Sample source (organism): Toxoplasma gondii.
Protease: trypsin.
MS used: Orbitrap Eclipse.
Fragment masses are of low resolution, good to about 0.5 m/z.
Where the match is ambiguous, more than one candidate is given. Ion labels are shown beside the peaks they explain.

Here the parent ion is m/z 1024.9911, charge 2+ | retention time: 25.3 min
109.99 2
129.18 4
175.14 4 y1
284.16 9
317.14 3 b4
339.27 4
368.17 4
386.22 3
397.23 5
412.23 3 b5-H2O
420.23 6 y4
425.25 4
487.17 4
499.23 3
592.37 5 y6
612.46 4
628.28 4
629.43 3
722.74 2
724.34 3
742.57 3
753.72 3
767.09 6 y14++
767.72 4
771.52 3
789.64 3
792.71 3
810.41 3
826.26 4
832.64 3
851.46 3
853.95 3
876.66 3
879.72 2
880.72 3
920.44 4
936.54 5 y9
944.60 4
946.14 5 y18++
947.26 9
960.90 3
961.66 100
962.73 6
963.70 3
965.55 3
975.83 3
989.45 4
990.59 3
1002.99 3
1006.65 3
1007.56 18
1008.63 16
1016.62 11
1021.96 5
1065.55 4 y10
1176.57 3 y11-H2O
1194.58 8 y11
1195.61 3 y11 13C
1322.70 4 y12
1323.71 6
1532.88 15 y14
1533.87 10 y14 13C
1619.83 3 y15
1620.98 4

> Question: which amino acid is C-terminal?
Arginine, i.e. R.

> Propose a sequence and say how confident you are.
* ASGTLSPLKEESQEGDSSAR (99%)

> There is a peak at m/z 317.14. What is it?
m/z 317.14 is b4: the first 4 residues (ASGT), charge 1+.